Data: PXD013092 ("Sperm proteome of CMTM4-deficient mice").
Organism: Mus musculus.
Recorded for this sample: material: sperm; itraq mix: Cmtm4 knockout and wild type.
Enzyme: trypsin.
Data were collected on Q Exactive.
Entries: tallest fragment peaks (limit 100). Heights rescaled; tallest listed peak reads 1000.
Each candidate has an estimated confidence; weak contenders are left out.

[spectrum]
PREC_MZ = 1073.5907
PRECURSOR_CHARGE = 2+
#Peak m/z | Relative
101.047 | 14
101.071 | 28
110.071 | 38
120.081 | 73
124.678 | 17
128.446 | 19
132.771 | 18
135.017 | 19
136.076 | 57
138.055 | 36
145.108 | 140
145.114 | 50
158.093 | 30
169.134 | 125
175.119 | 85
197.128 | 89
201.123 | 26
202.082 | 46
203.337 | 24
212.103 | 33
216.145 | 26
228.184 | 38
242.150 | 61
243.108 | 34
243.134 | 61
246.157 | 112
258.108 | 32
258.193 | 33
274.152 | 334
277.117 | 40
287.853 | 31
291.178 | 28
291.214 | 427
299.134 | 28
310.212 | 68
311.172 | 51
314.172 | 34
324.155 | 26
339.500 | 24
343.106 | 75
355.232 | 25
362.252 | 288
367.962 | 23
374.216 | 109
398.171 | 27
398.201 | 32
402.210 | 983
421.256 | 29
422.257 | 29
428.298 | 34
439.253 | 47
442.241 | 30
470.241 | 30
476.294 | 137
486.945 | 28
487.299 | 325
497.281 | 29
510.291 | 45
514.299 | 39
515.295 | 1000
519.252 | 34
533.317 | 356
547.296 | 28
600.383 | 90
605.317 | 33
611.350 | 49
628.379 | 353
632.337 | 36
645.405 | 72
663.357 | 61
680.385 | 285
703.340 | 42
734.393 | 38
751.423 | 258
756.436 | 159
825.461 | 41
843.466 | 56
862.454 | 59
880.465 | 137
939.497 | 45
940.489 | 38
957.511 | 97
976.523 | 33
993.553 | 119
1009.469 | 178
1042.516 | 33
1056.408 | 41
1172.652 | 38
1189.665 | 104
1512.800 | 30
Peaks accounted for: 291.21 y1 +K[+144.1021] | 362.25 y2 +A | 476.29 y3 +N | 533.32 y4 +G | 680.39 y5 +F | 751.42 y6 +A | 880.47 y7 +E | 993.55 y8 +L | 497.28 y8++ | 1189.67 y10 +PV | 274.15 b1 +[+144.1021]-E | 402.21 b2 +Q | 515.30 b3 +L | 628.38 b4 +L | 756.44 b5 +Q | 843.47 b6 +S | 957.51 b7 +N | 663.36 y5-NH3 | 734.39 y6-NH3 | 862.45 y7-H2O | 976.52 y8-NH3 | 1172.65 y10-NH3 | 611.35 b4-NH3 | 825.46 b6-H2O | 939.50 b7-H2O | 940.49 b7-NH3 | 246.16 a1 | 374.22 a2 | 487.30 a3 | 600.38 a4 | 169.13 internal-PV-CO | 197.13 internal-PV | 202.08 internal-SN | 212.10 internal-NP | 242.15 internal-QL | 243.11 internal-GNA | 243.13 internal-LE | 299.13 internal-SNP | 310.21 internal-PVL | 311.17 internal-NPV | 314.17 internal-LEA | 355.23 internal-QLL | 398.20 internal-SNPV | 439.25 internal-PVLE | 510.29 internal-PVLEA | 101.07 immonium Q | 120.08 immonium F | 145.11 tag ion
Peptide candidates:
1) [+144.1021]-EQLLQSNPVLEAFGNAK[+144.1021] [0.99]
Formula: C90[13C]6H156N24[15N]2O29; Intensity explained: 82%; Backbone bonds with an ion: 15 of 16; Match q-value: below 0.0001